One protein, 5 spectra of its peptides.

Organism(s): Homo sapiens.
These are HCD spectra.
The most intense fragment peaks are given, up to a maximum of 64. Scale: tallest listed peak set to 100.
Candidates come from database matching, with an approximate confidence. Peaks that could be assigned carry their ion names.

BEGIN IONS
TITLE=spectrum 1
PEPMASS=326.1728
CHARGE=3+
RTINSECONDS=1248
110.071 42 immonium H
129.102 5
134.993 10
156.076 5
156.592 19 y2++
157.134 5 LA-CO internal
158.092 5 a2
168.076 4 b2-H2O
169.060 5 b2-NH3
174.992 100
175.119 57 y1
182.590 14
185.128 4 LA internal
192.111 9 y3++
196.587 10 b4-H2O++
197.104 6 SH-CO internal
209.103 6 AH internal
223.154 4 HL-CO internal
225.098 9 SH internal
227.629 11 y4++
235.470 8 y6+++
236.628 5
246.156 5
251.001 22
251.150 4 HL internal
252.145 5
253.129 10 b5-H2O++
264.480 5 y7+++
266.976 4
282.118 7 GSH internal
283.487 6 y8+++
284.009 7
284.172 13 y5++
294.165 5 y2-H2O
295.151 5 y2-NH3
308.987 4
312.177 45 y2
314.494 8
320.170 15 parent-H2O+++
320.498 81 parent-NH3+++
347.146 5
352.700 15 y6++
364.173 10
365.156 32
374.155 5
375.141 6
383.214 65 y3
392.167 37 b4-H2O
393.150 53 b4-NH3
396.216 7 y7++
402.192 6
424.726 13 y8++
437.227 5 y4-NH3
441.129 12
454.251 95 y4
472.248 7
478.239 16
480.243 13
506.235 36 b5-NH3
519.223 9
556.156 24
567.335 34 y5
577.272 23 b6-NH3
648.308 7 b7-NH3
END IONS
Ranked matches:
1. QGSHLAAHR - confident, 99%

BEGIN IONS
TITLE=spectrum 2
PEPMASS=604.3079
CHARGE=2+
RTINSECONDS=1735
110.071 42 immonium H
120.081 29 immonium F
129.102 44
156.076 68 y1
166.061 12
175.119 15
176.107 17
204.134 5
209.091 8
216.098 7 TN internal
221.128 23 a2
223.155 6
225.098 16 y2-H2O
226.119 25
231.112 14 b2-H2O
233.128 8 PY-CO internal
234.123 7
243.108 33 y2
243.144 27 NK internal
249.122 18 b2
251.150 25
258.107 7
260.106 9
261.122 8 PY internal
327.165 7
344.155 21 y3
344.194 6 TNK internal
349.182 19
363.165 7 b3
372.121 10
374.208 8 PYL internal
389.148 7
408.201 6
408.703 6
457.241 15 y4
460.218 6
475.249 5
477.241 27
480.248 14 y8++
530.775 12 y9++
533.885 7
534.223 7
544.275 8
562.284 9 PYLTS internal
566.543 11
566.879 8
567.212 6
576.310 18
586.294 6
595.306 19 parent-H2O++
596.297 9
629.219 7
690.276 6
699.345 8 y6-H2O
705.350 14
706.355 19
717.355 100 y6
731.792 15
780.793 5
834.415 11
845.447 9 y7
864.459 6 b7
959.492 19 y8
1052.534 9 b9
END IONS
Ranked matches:
1. FTNKPYLTSH - confident, 99%

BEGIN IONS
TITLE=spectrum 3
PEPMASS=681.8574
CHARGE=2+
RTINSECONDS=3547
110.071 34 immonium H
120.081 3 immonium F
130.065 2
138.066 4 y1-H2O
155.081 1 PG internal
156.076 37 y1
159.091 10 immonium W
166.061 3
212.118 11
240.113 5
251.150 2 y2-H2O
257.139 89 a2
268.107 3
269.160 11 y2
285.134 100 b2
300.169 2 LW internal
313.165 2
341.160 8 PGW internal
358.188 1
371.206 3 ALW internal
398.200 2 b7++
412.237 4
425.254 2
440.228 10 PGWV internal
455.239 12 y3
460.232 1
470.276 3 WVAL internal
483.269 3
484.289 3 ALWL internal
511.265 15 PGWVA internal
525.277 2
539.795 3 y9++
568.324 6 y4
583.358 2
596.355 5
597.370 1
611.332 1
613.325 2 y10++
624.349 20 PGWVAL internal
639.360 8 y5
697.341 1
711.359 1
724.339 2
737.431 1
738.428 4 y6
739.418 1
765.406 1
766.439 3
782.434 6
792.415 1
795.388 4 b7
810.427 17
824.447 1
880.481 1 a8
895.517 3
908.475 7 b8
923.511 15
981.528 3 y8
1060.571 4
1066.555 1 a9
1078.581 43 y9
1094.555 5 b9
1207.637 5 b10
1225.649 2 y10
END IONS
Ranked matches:
1. HFPGWVALWLH - confident, 99%

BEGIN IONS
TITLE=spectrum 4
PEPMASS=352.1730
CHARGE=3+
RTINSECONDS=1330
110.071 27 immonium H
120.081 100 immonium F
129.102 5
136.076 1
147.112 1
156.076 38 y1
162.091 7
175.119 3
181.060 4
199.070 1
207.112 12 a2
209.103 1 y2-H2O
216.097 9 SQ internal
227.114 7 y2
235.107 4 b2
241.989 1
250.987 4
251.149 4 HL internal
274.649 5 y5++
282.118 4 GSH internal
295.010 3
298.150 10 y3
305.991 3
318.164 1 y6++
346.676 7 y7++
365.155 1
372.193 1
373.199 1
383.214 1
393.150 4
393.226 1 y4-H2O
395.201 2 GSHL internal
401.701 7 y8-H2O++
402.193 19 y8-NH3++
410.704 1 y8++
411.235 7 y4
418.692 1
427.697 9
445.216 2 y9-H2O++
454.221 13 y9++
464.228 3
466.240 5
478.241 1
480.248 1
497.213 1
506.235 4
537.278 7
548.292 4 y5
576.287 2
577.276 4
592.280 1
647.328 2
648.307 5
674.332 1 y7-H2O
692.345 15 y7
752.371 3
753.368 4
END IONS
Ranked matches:
1. FSQGSHLAAH - confident, 99%

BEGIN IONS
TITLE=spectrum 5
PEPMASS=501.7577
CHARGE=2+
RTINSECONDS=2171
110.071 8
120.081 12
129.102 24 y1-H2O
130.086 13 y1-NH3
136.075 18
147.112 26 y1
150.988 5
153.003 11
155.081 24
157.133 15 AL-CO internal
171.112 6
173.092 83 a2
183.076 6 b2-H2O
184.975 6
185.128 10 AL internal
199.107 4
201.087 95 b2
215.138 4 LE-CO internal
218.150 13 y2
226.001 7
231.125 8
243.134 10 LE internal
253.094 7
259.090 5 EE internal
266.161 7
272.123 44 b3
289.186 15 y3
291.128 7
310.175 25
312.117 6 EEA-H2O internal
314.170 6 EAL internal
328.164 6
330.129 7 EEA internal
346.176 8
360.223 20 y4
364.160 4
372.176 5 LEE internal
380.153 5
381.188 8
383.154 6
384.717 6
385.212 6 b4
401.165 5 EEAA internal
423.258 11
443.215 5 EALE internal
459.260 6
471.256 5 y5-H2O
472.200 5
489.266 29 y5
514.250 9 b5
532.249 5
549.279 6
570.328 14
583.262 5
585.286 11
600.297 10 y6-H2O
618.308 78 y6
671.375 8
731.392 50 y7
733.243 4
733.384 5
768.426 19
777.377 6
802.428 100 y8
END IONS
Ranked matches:
1. AEALEEAAAK - confident, 99%

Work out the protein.
DNA-binding protein REPIN1 (REPIN1, Q9BWE0).

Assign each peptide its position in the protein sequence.
HFPGWVALWLH (65-75), AEALEEAAAK (201-210), FTNKPYLTSH (273-282), FSQGSHLAAH (440-449), QGSHLAAHR (442-450).

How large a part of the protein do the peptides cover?
The peptides include 42 of the 567 residues of the protein (7%).